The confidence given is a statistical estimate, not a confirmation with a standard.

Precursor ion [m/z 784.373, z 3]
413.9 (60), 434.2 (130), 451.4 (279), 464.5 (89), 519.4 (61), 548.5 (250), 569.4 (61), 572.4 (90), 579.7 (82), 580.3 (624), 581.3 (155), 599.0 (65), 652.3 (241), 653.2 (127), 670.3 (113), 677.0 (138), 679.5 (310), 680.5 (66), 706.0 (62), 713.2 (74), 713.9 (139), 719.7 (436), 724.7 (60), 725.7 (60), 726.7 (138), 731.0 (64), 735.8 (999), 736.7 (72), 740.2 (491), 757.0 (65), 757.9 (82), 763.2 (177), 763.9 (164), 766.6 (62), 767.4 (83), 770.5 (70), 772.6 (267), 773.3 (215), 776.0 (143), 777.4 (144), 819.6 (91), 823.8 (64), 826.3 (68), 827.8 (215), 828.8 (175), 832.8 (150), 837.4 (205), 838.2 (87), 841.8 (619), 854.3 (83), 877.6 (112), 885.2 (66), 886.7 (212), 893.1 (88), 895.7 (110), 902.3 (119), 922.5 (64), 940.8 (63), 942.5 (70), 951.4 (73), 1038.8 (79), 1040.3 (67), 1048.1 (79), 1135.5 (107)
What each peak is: 580.3 (y2) | 841.8 (y12++) | 679.5 (y3) | 451.4 (y1) | 652.3 (b3-H2O) | 827.8 (b12-H2O++) | 886.7 (b13++) | 763.2 (b11++) | 581.3 (y2 isotope) | 434.2 (y1-NH3) | 653.2 (b3-H2O isotope) | 670.3 (b3) | 877.6 (b13-H2O++ or b5-H2O) | 572.4 (b3-H3PO4) | 464.5 (y5++) | 767.4 (b4) | 826.3 (y4) | 680.5 (y3 isotope) | 940.8 (y14++) | 413.9 (y4++)
First choice: (+304.21)-S(+79.97)PTPQNQDGDTM(+15.99)VEK(+304.21) (prob. 80%) or (+304.21)-SPT(+79.97)PQNQDGDTM(+15.99)VEK(+304.21) (prob. 15%)
These differ only in where the modification sits.
Species: Mus musculus | Precursor neutral mass: 2350.097 Da

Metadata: Sample from Mus musculus. The protein sample was treated with trypsin for digestion. Fragmentation mode: CID. Expect fragment mass errors of up to 0.5 m/z.